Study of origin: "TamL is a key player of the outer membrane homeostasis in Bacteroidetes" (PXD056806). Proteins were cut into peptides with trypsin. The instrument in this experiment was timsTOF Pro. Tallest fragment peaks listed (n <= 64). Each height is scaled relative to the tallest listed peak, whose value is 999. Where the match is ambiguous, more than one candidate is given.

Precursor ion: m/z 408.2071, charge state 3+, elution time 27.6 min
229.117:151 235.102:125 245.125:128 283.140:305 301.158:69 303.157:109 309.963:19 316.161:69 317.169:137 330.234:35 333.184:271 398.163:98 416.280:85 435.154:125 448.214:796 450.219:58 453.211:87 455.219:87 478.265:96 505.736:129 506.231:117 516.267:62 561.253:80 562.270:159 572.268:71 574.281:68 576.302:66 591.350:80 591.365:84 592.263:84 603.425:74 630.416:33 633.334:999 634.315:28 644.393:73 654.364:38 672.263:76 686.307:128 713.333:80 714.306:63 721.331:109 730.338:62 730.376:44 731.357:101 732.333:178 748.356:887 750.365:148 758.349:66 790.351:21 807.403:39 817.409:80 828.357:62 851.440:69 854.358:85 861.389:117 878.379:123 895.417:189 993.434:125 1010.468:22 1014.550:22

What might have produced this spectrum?
- VLDFN[Deamidated]GKDTGR, probability 0.99

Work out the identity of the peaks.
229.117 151 int(LD)
235.102 125 unassigned
245.125 128 unassigned
283.140 305 unassigned
301.158 69 unassigned
303.157 109 unassigned
309.963 19 unassigned
316.161 69 y3-NH3
317.169 137 y6^2
330.234 35 unassigned
333.184 271 y3
398.163 98 unassigned
416.280 85 unassigned
435.154 125 unassigned
448.214 796 y4
450.219 58 unassigned
453.211 87 unassigned
455.219 87 unassigned
478.265 96 unassigned
505.736 129 y9^2
506.231 117 unassigned
516.267 62 unassigned
561.253 80 unassigned
562.270 159 y10^2
572.268 71 b5-H2O
574.281 68 unassigned
576.302 66 y5
591.350 80 unassigned
591.365 84 unassigned
592.263 84 unassigned
603.425 74 unassigned
630.416 33 unassigned
633.334 999 y6
634.315 28 unassigned
644.393 73 unassigned
654.364 38 unassigned
672.263 76 unassigned
686.307 128 unassigned
713.333 80 unassigned
714.306 63 unassigned
721.331 109 unassigned
730.338 62 y7-H2O
730.376 44 unassigned
731.357 101 unassigned
732.333 178 unassigned
748.356 887 y7
750.365 148 unassigned
758.349 66 unassigned
790.351 21 unassigned
807.403 39 unassigned
817.409 80 unassigned
828.357 62 unassigned
851.440 69 unassigned
854.358 85 unassigned
861.389 117 unassigned
878.379 123 unassigned
895.417 189 y8
993.434 125 y9-NH3
1010.468 22 y9
1014.550 22 unassigned

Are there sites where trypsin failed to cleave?
Yes, 1: after K7.

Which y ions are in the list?
y3, y4, y5, y6, y7, y8, y9 and y10.

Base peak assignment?
Ion y6 is the peak at m/z 633.334: the last 6 residues (GKDTGR), charge 1+.

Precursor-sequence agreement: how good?
Calculation gives m/z 408.2069, hence an error of +0.4 ppm.